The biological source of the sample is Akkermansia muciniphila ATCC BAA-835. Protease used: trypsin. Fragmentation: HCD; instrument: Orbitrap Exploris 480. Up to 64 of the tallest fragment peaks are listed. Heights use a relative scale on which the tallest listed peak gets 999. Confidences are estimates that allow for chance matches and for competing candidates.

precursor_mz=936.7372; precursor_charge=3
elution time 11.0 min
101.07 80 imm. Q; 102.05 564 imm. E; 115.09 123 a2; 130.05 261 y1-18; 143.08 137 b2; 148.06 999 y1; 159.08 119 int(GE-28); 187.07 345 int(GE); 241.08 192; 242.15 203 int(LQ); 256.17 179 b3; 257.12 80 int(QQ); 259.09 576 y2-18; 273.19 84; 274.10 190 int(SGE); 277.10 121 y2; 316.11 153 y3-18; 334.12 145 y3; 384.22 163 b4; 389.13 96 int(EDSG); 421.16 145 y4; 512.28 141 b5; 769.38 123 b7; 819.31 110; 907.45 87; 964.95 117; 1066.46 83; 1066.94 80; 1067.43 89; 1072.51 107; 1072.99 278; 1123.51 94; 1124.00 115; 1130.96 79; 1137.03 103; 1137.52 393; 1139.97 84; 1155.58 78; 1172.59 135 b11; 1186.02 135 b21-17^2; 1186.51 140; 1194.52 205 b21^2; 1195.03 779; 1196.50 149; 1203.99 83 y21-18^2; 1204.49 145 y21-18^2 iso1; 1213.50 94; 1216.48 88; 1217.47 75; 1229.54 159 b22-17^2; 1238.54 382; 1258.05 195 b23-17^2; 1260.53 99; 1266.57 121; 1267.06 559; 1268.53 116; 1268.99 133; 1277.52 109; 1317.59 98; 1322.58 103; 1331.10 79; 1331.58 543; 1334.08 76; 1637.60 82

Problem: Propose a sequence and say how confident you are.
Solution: AALQQQEKTSSPEEERDSEEDSGEE (0.99)

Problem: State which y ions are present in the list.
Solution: y1, y2, y3 and y4.

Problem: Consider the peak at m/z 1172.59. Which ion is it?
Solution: m/z 1172.59 = b11; the first 11 residues (AALQQQEKTSS), charge 1+.

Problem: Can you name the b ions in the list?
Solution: b2, b3, b4, b5, b7, b11 and b21.

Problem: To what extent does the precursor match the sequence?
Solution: Compared with the calculated m/z (936.7357), the error amounts to +1.6 ppm.